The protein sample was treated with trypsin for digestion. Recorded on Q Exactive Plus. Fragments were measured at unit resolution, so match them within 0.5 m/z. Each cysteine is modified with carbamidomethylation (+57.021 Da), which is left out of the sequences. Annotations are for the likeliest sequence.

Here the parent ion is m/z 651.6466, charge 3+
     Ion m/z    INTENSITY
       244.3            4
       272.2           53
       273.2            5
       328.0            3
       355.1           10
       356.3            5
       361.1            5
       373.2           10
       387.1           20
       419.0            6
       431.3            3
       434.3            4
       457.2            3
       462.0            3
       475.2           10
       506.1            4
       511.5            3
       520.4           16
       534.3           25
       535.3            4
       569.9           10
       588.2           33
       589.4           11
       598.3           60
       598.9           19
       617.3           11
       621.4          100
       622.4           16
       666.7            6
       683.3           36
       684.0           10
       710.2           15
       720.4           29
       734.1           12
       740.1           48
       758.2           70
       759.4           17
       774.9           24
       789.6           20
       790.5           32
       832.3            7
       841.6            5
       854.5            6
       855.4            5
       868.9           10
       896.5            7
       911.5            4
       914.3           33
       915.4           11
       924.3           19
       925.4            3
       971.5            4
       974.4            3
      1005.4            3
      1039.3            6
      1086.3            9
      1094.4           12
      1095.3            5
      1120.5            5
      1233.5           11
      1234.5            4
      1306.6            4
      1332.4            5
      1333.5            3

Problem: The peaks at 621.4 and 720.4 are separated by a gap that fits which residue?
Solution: The gap equals 99.0 and corresponds to valine (V), which has a residue mass of 99.1.

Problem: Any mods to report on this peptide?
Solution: No, none to report.

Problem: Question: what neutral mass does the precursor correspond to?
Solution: In daltons, 1951.918, from (m/z − 1.00728) × 3.

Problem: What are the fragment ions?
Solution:
y2: 272.2
y3: 387.1
y4: 534.3
y5: 621.4
y6: 720.4
y7 2+: 434.3
y9: 1039.3
y9 2+: 520.4
y10 2+: 569.9
y11 2+: 598.3
y13 2+: 683.3
y14 2+: 740.1
y16 2+: 868.9
b4: 475.2
b5: 588.2
b7: 758.2
b9: 914.3
b10: 971.5
b11: 1086.3
b12: 1233.5
b13: 1332.4
b14 2+: 710.2
b16 2+: 841.6
y10-H2O: 1120.5
b3-H2O: 328.0
b4-H2O: 457.2
b9-H2O: 896.5
b15-H2O 2+: 774.9
b16-H2O 2+: 832.3
b12 2+ or a6: 617.3
y4 isotope: 535.3
y5 isotope: 622.4
b7 isotope: 759.4
b9 isotope: 915.4
b12 isotope: 1234.5
b13 isotope: 1333.5

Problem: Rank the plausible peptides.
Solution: DTEELGIGVGDFVSFDPR
Assignment confidence: 99%

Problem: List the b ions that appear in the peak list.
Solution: b4, b5, b7, b9, b10, b11, b12, b13, b14 and b16.

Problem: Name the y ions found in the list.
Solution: y2, y3, y4, y5, y6, y7, y9, y10, y11, y13, y14 and y16.

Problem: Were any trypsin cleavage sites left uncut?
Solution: Zero.

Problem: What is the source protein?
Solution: Putative aminopeptidase YhfE (yhfE, O07603), residues 153 to 170.